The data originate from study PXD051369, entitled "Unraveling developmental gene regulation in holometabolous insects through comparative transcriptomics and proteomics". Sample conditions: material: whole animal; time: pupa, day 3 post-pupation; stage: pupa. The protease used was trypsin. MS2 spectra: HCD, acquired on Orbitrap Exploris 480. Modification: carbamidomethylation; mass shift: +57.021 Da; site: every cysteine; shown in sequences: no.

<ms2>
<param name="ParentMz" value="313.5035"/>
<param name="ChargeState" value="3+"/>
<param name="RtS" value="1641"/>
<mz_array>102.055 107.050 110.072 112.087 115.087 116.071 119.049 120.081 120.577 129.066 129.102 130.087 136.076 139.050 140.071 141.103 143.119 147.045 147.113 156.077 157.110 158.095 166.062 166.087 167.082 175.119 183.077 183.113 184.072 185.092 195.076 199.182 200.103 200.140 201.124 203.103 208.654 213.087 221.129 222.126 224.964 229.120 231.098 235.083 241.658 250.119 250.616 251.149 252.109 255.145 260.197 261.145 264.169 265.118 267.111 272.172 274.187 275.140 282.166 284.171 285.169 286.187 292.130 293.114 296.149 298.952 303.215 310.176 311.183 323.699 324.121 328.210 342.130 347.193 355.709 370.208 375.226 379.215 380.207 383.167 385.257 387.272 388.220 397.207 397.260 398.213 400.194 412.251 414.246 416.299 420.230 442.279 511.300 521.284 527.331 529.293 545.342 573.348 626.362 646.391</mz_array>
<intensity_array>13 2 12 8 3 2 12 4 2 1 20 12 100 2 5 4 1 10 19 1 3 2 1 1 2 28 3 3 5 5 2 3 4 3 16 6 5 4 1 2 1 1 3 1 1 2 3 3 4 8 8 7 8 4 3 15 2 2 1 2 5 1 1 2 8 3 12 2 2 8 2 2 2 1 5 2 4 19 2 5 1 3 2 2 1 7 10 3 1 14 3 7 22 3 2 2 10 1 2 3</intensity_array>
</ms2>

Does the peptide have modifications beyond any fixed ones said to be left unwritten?
Nope.

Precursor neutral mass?
937.489 Da, where the mass equals 3 times (m/z − 1.00728).

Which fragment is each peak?
175.119: y1 +R, 303.215: y2 +K, 416.299: y3 +L, 208.654: y3(2+), 545.342: y4 +E, 646.391: y5 +T, 323.699: y5(2+), 388.220: y6(2+) +E, 293.114: b2 +YE, 157.110: y1-H2O, 158.095: y1-NH3, 286.187: y2-NH3, 200.140: y3-NH3(2+), 527.331: y4-H2O, 264.169: y4-H2O(2+), 379.215: y6-H2O(2+), 265.118: a2, 102.055: immonium E, 112.087: immonium R-NH3, 136.076: immonium Y

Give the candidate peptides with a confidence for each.
YETELKR
Assignment confidence: 99%

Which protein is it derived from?
Chemosensory protein 5 (692615, Q3LBA3), residues 116 to 122.

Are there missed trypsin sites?
1 in total, after K6.